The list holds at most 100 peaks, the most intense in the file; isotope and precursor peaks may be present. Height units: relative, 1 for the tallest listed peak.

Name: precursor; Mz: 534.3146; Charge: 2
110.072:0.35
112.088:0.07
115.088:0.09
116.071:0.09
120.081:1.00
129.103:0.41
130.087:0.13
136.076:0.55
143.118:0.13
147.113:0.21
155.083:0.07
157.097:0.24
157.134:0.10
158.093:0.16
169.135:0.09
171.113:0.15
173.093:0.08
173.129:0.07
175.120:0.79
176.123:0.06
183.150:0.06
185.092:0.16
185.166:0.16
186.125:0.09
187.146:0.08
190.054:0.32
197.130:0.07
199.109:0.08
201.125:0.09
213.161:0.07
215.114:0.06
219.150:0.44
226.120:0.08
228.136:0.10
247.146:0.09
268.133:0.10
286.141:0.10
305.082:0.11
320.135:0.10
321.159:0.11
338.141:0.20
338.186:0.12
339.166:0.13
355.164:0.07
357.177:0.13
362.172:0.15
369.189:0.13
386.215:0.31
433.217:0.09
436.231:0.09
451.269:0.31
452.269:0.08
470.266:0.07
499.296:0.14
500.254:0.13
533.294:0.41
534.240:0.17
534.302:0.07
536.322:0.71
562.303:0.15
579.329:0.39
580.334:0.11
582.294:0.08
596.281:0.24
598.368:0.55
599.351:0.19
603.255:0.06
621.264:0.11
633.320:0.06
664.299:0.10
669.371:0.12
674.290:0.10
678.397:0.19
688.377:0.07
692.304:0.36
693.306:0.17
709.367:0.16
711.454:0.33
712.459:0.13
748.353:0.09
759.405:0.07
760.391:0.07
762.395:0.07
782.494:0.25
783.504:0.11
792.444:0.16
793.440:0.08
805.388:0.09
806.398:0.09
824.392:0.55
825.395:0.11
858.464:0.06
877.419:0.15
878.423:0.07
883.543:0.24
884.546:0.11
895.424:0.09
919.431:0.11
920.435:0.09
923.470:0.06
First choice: SPTAIVIPNR [very high, 99%]
PTMs: none | Calculated monoisotopic mass: 1066.6135 Da | Bonds covered: 7 of 9 | Residues the ladder does not order: S1-P2, P8-N9
Fragment annotation:
mz,ion
112.088,R-NH3 immonium
157.097,a2
158.093,y1-NH3
175.120,y1
176.123,y1 M+1
185.092,b2
268.133,b3-H2O
286.141,b3
339.166,b4-H2O
357.177,b4
369.189,y3-NH3
386.215,y3
470.266,b5
499.296,y4
598.368,y5
711.454,y6
712.459,y6 M+1
782.494,y7
783.504,y7 M+1
883.543,y8
884.546,y8 M+1

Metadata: Digestion: trypsin. Fragmentation technique: HCD.